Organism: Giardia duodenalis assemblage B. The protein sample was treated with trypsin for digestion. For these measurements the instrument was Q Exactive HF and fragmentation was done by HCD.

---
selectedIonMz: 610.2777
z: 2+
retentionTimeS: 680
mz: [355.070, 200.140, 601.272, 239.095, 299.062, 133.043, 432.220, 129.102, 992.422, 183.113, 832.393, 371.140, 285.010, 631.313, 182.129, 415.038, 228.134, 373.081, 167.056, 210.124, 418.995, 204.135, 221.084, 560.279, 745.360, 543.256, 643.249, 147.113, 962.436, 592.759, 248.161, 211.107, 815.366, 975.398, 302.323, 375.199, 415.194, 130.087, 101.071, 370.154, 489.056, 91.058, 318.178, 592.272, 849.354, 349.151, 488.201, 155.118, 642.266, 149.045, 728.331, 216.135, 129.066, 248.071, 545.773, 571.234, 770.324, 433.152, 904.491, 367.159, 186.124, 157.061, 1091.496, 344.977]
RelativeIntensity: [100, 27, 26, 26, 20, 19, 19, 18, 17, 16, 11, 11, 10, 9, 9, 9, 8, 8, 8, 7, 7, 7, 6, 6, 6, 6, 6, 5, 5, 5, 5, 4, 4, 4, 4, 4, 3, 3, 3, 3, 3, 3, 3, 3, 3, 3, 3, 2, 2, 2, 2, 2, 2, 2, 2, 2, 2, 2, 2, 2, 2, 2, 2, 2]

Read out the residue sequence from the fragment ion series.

Neutral precursor mass: 1218.541 Da, from m/z 610.2777 at charge 2+.

The y ions, taken from the C-terminus, build up from water plus a proton (19.018):
y1 147.113: +128.095 = K
y2 204.135: +57.022 = G
y3 318.178: +114.043 = N
y4 375.199: +57.021 = G
y5 432.220: +57.021 = G
y6 560.279: +128.059 = Q
y7 631.313: +71.034 = A
y8 745.360: +114.047 = N
y9 832.393: +87.033 = S
y10 992.422: +160.029 = C(+57.02)
y11 1091.496: +99.074 = V
Going from the last y ion to the whole peptide (MH+): 128.05 = Q

QVC[Carbamidomethyl]SNAQGGNGK, calculated mass 1218.541 Da, is the peptide that was matched.

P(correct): 99%
Marked peaks:
| m/z | ion |
|---|---|
| 200.140 | a2 |
| 601.272 | parent-H2O^2 |
| 133.043 | immonium C(cam) |
| 432.220 | y5 |
| 129.102 | y1-H2O |
| 992.422 | y10 |
| 832.393 | y9 |
| 371.140 | b3-NH3 |
| 631.313 | y7 |
| 228.134 | b2 |
| 210.124 | b2-H2O |
| 204.135 | y2 |
| 560.279 | y6 |
| 745.360 | y8 |
| 543.256 | y6-NH3 |
| 643.249 | b6-NH3 |
| 147.113 | y1 |
| 211.107 | b2-NH3 |
| 815.366 | y9-NH3 |
| 975.398 | y10-NH3 |
| 375.199 | y4 |
| 415.194 | y5-NH3 |
| 130.087 | y1-NH3 |
| 101.071 | a1 |
| 370.154 | b3-H2O |
| 318.178 | y3 |
| 488.201 | y10-NH3^2 |
| 642.266 | b6-H2O |
| 728.331 | y8-NH3 |
| 248.071 | int C[Carbamidomethyl]S |
| 571.234 | b5-H2O |
| 770.324 | b7-H2O |
| 433.152 | int C[Carbamidomethyl]SNA |
| 186.124 | y2-H2O |
| 1091.496 | y11 |